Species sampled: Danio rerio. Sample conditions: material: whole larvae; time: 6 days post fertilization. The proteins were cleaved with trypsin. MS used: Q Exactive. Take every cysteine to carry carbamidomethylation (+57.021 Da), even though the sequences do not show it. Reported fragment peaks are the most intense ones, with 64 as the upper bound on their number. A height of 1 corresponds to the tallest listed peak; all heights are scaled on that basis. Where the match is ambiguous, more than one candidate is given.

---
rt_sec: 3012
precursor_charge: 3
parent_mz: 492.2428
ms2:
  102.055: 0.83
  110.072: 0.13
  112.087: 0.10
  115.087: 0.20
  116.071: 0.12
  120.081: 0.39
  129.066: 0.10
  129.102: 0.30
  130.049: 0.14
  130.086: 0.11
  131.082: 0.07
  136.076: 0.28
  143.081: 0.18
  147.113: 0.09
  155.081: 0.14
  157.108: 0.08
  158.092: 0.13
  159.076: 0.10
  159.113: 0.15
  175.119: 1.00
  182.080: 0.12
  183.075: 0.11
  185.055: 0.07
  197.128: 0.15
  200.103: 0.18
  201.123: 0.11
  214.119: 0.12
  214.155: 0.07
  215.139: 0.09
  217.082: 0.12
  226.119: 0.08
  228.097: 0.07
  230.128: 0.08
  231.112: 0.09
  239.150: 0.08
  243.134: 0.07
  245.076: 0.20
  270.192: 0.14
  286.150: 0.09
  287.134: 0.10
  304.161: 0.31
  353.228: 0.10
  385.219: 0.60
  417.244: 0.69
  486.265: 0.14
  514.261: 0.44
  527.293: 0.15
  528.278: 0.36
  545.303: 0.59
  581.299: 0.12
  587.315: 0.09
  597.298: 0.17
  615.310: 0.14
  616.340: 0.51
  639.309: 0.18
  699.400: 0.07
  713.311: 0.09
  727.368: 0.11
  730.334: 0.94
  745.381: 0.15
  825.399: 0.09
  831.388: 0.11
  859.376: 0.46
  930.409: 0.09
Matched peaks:
175.119 y1
730.334 b6
102.055 imm. E
417.244 y3
385.219 b3
545.303 y4
616.340 y5
859.376 b7
514.261 b4
528.278 y4-NH3
304.161 y2
245.076 internal-DE
200.103 internal-AQ
597.298 b5-H2O
745.381 y6
527.293 y4-H2O
270.192 b2
615.310 b5
486.265 a4
158.092 y1-NH3
217.082 internal-TD
831.388 a7
727.368 y6-H2O
287.134 y2-NH3
112.087 imm. R-NH3
587.315 a5
930.409 b8
713.311 b6-NH3
215.139 internal-LE-CO
286.150 y2-H2O
157.108 y1-H2O
243.134 internal-LE
Interpretation: RLDETDEAQLER
ID confidence: high
Mods: none
Monoisotopic mass: 1473.7059 Da
Mass error: +0.4 ppm
Share of listed intensity explained: 69%
Bonds covered: 10 of 11
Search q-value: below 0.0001
Observed mass: 1473.707 Da
Order taken from the database: R1-L2